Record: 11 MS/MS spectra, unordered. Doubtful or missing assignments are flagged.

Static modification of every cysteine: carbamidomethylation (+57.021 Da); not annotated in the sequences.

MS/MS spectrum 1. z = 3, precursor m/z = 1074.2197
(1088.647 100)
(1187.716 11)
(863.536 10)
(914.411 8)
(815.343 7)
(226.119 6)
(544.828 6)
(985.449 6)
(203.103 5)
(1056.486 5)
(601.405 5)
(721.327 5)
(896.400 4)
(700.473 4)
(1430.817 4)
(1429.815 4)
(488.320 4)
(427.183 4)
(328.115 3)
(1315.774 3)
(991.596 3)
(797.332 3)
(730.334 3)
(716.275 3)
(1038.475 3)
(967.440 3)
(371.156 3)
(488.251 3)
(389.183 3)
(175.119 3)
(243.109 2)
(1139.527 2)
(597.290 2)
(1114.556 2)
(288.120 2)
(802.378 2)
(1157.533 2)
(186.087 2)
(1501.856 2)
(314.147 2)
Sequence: no confident match

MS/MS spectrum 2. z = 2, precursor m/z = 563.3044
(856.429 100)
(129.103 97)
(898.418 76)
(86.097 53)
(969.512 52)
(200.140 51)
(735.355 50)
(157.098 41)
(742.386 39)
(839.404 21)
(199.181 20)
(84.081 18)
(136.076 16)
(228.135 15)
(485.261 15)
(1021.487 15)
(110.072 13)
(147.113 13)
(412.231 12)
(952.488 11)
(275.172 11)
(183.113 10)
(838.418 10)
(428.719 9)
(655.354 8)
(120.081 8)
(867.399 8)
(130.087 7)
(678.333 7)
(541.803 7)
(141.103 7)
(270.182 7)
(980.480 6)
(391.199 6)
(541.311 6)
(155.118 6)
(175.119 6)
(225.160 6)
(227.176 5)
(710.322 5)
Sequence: no peptide assigned

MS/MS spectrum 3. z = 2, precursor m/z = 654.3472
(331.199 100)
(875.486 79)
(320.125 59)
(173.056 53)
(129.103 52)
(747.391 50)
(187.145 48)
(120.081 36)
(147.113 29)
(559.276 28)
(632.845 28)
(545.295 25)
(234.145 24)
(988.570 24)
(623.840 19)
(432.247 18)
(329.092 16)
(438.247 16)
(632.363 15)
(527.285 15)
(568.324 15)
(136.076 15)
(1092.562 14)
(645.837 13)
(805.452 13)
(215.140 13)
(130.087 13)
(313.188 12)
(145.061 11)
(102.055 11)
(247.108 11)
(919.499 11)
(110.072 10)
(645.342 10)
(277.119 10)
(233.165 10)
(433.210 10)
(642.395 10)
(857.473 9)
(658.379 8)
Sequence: [Acetyl]-EFIKDSLTPSK selected as M+1
How sure: 99%
Mods: acetylation on the N-terminus | Matched intensity: 60%
Marked peaks: 147.113 y1, 234.145 y2, 331.199 y3, 432.247 y4, 632.363 y6, 747.391 y7, 875.486 y8, 438.247 y8 2+, 988.570 y9, 568.324 y10 2+, 129.103 y1-H2O, 130.087 y1-NH3, 313.188 y3-H2O, 645.342 p-NH3 2+, 187.145 internal LT-CO, 215.140 internal LT, 102.055 immonium E, 120.081 immonium F, 645.837 p-NH3 2+ iso1

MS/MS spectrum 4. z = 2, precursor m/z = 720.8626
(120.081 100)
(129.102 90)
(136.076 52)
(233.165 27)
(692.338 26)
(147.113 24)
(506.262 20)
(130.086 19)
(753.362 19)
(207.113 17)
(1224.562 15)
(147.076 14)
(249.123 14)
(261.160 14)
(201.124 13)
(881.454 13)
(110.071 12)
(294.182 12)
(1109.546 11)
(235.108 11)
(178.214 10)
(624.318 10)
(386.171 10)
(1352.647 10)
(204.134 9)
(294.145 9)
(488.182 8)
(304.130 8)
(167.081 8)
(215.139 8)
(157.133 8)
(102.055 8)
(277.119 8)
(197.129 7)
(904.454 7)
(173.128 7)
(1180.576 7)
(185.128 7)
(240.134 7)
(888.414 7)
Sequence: no peptide assigned

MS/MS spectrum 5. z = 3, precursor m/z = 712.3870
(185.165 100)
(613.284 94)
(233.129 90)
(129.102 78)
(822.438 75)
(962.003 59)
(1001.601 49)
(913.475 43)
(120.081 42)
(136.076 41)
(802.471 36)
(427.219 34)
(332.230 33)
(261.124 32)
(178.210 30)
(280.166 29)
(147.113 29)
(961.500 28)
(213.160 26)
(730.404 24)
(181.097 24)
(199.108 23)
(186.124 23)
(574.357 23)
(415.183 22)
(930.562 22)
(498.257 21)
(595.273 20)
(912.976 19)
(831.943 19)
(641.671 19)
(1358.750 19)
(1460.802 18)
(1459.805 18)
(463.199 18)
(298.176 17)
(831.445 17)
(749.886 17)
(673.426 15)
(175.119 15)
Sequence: VIPYW[Oxidation]TDEIAKEVLEGKK selected as M+1
How sure: 99%
Mods: oxidation on W5 | Matched intensity: 70%
Marked peaks: 147.113 y1, 332.230 y3, 574.357 y5, 673.426 y6, 802.471 y7, 930.562 y8, 1001.601 y9, 1358.750 y12, 1459.805 y13, 730.404 y13 2+, 831.445 y14 2+, 912.976 y15 2+, 961.500 y16 2+, 213.160 b2, 129.102 y1-H2O, 822.438 y14-H2O 2+, 185.165 a2, 186.124 internal GK, 233.129 internal PY-CO, 261.124 internal PY, 463.199 internal PYW[Oxidation], 136.076 immonium Y, 831.943 y14 2+ iso1, 913.475 y15 2+ iso1, 962.003 y16 2+ iso1, 1460.802 y13 iso1

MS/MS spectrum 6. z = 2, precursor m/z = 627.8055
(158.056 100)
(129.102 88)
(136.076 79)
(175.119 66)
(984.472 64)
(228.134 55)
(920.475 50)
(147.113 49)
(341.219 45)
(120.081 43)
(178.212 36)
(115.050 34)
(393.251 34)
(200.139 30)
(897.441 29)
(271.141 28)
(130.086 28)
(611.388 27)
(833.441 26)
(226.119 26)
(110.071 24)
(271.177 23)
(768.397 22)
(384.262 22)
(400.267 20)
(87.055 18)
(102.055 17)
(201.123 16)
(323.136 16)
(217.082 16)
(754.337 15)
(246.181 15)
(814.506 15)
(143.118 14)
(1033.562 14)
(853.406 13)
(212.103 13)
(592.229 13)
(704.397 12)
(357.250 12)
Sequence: [Acetyl]-NLSEDM[Oxidation]IFVK selected as M+1
How sure: 65%
Lower-ranked matches: [Acetyl]-N[Deamidated]LSEDM[Oxidation]IFVK (25%)
Marked peaks, assuming the first: 147.113 y1, 246.181 y2, 393.251 y3, 768.397 y6, 897.441 y7, 984.472 y8, 129.102 y1-H2O, 130.086 y1-NH3, 704.397 y6-CH4SO, 833.441 y7-CH4SO, 920.475 y8-CH4SO, 1033.562 y9-CH4SO, 87.055 immonium N, 102.055 immonium E, 120.081 immonium F

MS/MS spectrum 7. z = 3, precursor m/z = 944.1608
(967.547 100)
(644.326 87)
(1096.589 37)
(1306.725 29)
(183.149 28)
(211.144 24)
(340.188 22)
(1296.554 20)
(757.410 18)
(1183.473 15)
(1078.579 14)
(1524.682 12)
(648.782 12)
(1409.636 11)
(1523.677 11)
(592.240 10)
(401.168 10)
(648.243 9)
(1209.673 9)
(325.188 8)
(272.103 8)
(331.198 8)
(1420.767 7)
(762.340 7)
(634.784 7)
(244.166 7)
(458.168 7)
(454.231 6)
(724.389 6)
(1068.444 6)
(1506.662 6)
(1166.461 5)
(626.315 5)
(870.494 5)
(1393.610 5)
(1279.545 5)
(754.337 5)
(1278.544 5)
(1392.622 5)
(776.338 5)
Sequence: unidentified

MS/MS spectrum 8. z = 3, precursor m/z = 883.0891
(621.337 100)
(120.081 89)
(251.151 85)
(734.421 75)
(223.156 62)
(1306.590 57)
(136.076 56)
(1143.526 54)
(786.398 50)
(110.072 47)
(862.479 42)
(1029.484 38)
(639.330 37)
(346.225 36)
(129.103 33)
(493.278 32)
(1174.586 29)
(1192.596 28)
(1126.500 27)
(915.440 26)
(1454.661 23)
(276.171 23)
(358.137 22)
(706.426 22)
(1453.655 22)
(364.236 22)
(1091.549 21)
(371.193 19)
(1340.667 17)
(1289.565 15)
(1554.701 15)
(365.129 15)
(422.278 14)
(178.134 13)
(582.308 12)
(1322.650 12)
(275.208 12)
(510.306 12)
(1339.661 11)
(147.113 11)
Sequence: HLLEQIQNDTFYNNEFGCFKK selected as M+2
How sure: 99%
Mods: only the fixed ones | Matched intensity: 98%
Marked peaks: 147.113 y1, 275.208 y2, 422.278 y3, 582.308 y4, 639.330 y5, 786.398 y6, 915.440 y7, 1029.484 y8, 1143.526 y9, 1306.590 y10, 1453.655 y11, 1554.701 y12, 251.151 b2, 364.236 b3, 493.278 b4, 621.337 b5, 734.421 b6, 862.479 b7, 1091.549 b9, 1192.596 b10, 1339.661 b11, 129.103 y1-H2O, 1126.500 y9-NH3, 1289.565 y10-NH3, 346.225 b3-H2O, 1174.586 b10-H2O, 1322.650 b11-NH3, 223.156 a2, 706.426 a6, 276.171 internal FK, 358.137 internal QND, 365.129 internal FGC, 371.193 internal LEQ, 110.072 immonium H, 120.081 immonium F, 136.076 immonium Y, 1340.667 b11 iso1, 1454.661 y11 iso1

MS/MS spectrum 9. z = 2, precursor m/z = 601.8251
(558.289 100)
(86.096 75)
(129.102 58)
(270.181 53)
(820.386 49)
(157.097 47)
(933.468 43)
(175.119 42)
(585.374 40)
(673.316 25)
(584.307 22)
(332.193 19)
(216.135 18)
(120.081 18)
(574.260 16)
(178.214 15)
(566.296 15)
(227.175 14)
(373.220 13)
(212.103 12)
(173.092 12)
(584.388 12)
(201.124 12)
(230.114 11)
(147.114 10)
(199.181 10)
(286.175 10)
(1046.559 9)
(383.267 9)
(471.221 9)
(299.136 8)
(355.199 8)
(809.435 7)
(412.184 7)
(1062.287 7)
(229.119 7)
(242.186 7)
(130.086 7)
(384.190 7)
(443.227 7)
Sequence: [Acetyl]-LILFDPENAK selected as M+1
How sure: 90%
Mods: acetylation on the N-terminus | Matched intensity: 53%
Marked peaks: 147.114 y1, 332.193 y3, 558.289 y5, 673.316 y6, 820.386 y7, 933.468 y8, 1046.559 y9, 129.102 y1-H2O, 130.086 y1-NH3, 201.124 y2-NH3, 443.227 y4-H2O, 199.181 internal IL-CO, 227.175 internal IL, 412.184 internal PENA, 86.096 immonium L/I, 120.081 immonium F

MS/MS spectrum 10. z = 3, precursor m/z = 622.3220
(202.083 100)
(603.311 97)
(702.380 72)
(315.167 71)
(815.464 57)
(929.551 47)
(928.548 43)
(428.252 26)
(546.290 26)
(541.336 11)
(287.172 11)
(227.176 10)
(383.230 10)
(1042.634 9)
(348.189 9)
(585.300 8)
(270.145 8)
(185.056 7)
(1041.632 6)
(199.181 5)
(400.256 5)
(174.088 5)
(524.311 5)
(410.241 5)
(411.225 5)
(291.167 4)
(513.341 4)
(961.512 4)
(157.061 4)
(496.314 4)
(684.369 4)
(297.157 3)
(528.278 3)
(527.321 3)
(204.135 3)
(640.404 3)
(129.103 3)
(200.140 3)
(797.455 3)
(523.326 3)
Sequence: [Acetyl]-EIEKS[Phospho]NILLVGPTGSGK selected as M+1
How sure: 99%
Mods: acetylation on the N-terminus and phosphorylation on S5 | Matched intensity: 72%
Marked peaks: 204.135 y2, 291.167 y3, 348.189 y4, 546.290 y6, 603.311 y7, 702.380 y8, 815.464 y9, 928.548 y10, 1041.632 y11, 129.103 y1-H2O, 528.278 y6-H2O, 585.300 y7-H2O, 684.369 y8-H2O, 797.455 y9-H2O, 199.181 internal IL-CO, 202.083 internal GSG, 227.176 internal IL, 929.551 y10 iso1, 1042.634 y11 iso1

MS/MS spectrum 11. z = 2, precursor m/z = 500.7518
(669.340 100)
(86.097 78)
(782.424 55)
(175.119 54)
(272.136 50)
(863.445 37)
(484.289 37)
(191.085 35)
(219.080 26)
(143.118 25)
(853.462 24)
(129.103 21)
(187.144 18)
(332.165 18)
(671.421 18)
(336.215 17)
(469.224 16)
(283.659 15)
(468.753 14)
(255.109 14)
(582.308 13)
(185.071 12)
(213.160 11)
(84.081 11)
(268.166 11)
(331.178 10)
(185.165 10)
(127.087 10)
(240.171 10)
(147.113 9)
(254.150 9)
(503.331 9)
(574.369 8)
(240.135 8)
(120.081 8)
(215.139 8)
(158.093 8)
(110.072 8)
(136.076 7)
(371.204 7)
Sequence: M[Oxidation]AISLYMR
How sure: 99%
Mods: oxidation on M1 | Matched intensity: 53%
Marked peaks: 175.119 y1, 469.224 y3, 582.308 y4, 669.340 y5, 782.424 y6, 853.462 y7, 219.080 b2, 332.165 b3, 158.093 y1-NH3, 268.166 b3-CH4SO, 191.085 a2, 468.753 p-CH4SO 2+, 86.097 immonium L/I, 136.076 immonium Y

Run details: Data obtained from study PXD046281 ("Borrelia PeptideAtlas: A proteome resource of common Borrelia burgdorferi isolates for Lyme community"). Origin (species): Borreliella burgdorferi.